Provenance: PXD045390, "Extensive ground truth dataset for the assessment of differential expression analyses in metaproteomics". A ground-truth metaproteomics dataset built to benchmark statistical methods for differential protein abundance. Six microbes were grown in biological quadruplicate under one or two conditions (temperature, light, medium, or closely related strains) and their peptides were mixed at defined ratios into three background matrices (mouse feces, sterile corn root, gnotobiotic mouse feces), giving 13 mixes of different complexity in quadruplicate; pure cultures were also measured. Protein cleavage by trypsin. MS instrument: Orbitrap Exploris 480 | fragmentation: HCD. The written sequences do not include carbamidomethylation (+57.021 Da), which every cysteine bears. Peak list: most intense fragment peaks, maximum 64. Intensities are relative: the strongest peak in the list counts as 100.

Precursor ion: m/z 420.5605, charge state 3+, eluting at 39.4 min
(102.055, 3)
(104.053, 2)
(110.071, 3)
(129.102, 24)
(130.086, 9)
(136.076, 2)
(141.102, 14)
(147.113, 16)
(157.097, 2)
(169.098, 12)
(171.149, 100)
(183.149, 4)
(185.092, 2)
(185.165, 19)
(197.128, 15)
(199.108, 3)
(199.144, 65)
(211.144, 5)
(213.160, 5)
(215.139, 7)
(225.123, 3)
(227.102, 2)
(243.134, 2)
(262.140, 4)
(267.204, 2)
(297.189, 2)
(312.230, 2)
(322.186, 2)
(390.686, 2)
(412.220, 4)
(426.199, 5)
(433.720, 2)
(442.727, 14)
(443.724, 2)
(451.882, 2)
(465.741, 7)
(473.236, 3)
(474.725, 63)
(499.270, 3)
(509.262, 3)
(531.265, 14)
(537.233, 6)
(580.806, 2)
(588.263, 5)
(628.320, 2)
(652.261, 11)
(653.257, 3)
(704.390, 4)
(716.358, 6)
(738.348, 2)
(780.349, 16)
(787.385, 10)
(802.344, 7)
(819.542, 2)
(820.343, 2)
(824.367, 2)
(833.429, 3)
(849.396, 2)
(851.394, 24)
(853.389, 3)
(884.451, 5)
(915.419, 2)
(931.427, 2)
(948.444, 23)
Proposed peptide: VVIPAKDM(+15.99)QDK
Confidence: 99%
Other possibilities: n/a
Precursor error: +0.4 ppm
Backbone bonds with an ion: 9 of 10
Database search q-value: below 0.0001
Measured neutral mass: 1258.660 Da
Peak assignments:
147.113 → y1
262.140 → y2
537.233 → y4
652.261 → y5
780.349 → y6
390.686 → y6(2+)
851.394 → y7
426.199 → y7(2+)
948.444 → y8
474.725 → y8(2+)
531.265 → y9(2+)
580.806 → y10(2+)
199.144 → b2
312.230 → b3
129.102 → y1-18
130.086 → y1-17
473.236 → y4-64
588.263 → y5-64
716.358 → y6-64
884.451 → y8-64
931.427 → y8-17
442.727 → y8-64(2+)
499.270 → y9-64(2+)
171.149 → a2
141.102 → internal PA-28
169.098 → internal PA
183.149 → internal IP-28
185.165 → internal VI-28
211.144 → internal IP
213.160 → internal VI
412.220 → internal PAKD
104.053 → immonium M